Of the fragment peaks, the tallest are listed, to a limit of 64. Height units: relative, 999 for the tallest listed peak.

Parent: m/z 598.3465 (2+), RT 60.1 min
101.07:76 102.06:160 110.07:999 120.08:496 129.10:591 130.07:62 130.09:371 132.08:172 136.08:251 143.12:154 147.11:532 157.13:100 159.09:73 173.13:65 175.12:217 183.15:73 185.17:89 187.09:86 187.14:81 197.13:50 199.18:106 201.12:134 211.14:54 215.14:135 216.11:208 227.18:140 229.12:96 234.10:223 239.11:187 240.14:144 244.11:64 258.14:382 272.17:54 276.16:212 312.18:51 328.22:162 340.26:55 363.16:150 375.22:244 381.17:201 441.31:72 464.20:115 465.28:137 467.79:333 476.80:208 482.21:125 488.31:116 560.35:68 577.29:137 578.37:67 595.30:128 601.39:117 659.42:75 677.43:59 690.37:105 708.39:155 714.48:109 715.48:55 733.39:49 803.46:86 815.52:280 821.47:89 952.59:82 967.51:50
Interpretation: GWHTILIVEK, very high, 99%
Mods: none | Chemical formula: C57H90N14O14 | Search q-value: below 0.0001 | Neutral mass: 1194.678 Da | Order not fixed by the main ion series: G1-W2
Assignments:
101.07 76 unknown
102.06 160 E immonium
110.07 999 H immonium
120.08 496 unknown
129.10 591 y(1)-H2O
130.07 62 unknown
130.09 371 y(1)-NH3
132.08 172 unknown
136.08 251 unknown
143.12 154 unknown
147.11 532 y(1)
157.13 100 unknown
159.09 73 W immonium
173.13 65 unknown
175.12 217 unknown
183.15 73 unknown
185.17 89 unknown
187.09 86 unknown
187.14 81 int TI-CO
197.13 50 int TI-H2O
199.18 106 int IL-CO
201.12 134 int VE-CO
211.14 54 unknown
215.14 135 int TI
216.11 208 a(2)
227.18 140 int IL
229.12 96 int VE
234.10 223 unknown
239.11 187 int HT
240.14 144 unknown
244.11 64 b(2)
258.14 382 y(2)-H2O
272.17 54 unknown
276.16 212 y(2)
312.18 51 unknown
328.22 162 int TIL
340.26 55 int ILI
363.16 150 b(3)-H2O
375.22 244 y(3)
381.17 201 b(3)
441.31 72 int TILI
464.20 115 b(4)-H2O
465.28 137 int HTIL
467.79 333 y(8)-H2O^2
476.80 208 y(8)^2
482.21 125 b(4)
488.31 116 y(4)
560.35 68 unknown
577.29 137 b(5)-H2O
578.37 67 unknown
595.30 128 b(5)
601.39 117 y(5)
659.42 75 unknown
677.43 59 unknown
690.37 105 b(6)-H2O
708.39 155 b(6)
714.48 109 y(6)
715.48 55 unknown
733.39 49 unknown
803.46 86 b(7)-H2O
815.52 280 y(7)
821.47 89 b(7)
952.59 82 y(8)
967.51 50 unknown

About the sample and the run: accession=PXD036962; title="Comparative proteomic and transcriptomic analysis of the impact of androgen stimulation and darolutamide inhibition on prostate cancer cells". The biological material was derived from Homo sapiens. The peptides come from proteins digested with trypsin. Note that the data were acquired on Q Exactive Plus with HCD fragmentation.